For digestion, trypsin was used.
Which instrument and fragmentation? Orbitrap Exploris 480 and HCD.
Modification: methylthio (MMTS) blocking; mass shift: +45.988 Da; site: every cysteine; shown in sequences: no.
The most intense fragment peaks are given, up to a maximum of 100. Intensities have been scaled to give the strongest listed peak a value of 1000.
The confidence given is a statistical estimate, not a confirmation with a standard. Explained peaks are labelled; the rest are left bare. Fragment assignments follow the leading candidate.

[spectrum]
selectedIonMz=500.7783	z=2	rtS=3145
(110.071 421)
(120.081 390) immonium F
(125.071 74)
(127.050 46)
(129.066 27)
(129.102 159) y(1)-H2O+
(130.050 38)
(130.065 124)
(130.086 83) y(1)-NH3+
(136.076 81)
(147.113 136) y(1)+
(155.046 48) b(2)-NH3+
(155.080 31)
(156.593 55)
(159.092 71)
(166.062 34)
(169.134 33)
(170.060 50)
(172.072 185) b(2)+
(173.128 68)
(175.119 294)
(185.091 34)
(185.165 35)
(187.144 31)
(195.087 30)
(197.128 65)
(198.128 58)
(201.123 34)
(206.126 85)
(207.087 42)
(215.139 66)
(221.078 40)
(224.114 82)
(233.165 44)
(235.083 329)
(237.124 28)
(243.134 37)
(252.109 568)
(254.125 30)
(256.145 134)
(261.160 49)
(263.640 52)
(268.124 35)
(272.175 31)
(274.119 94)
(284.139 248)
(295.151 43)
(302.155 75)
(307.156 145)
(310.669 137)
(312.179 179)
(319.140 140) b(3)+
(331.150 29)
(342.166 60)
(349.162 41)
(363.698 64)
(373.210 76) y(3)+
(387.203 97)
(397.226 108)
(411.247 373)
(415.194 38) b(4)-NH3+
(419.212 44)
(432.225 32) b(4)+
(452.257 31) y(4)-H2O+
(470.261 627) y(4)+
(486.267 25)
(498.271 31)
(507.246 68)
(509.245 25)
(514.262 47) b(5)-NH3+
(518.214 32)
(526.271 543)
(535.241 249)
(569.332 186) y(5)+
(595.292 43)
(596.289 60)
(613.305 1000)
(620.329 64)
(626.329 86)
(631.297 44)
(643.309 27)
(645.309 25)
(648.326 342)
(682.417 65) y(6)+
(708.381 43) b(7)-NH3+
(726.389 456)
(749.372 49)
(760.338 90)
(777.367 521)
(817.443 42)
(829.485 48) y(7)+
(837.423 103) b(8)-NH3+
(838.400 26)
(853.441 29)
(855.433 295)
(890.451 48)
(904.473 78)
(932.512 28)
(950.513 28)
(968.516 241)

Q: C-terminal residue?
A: Lysine, symbol K.

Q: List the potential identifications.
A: {"GNFLVPPEK": 0.99}